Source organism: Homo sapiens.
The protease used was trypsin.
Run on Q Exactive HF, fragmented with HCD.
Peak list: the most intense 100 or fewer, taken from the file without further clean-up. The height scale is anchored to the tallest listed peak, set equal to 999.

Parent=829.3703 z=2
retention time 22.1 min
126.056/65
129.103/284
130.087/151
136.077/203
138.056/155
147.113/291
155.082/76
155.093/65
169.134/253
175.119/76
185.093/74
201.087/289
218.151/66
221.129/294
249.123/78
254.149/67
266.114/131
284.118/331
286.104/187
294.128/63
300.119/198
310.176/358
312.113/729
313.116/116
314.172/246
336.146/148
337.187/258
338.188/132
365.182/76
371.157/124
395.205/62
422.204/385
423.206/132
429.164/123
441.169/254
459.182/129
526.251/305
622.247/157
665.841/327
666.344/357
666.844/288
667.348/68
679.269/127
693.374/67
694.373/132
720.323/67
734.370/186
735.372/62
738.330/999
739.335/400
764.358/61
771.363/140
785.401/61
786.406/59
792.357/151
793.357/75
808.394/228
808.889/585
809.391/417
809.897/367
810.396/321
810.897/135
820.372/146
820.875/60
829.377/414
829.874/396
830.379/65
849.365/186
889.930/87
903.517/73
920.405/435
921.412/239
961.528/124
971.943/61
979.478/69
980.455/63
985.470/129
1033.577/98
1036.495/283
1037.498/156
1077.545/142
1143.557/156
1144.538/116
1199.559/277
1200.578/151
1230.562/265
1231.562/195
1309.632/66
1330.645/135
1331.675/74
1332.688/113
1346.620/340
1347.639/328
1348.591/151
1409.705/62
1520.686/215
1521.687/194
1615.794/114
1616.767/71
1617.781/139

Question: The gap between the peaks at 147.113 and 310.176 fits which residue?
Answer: Gap 163.063: tyrosine (Y), residue mass 163.063.

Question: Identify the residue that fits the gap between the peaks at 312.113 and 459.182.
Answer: Gap of 147.069 observed, consistent with residue mass 147.068 for phenylalanine (F).

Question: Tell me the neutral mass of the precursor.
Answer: 1656.726 Da = 2 × (m/z − 1.00728).

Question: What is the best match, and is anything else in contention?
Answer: {"HC[+71.0371]FYGLQPDSEYK": "secure, 99%"}

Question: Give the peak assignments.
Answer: y_1-18 129.103, y_1-17 130.087, Imm-Y 136.077, y_1 147.113, a_2 284.118, internal PDS 300.119, y_2 310.176, b_2 312.113, b_2 13C 313.116, internal PDSE 429.164, b_3-18 441.169, b_3 459.182, y_4 526.251, b_4 622.247, b_5 679.269, y_6-18 720.323, y_6 738.330, y_6 13C 739.335, a_6 764.358, b_6 792.357, b_6 13C 793.357, parent-18^2 820.372, parent-18^2 13C 820.875, y_7-17 849.365, b_7 920.405, b_7 13C 921.412, y_8 979.478, y_9 1036.495, y_9 13C 1037.498, y_10 1199.559, y_11 1346.620, y_12 1520.686, y_12 13C 1521.687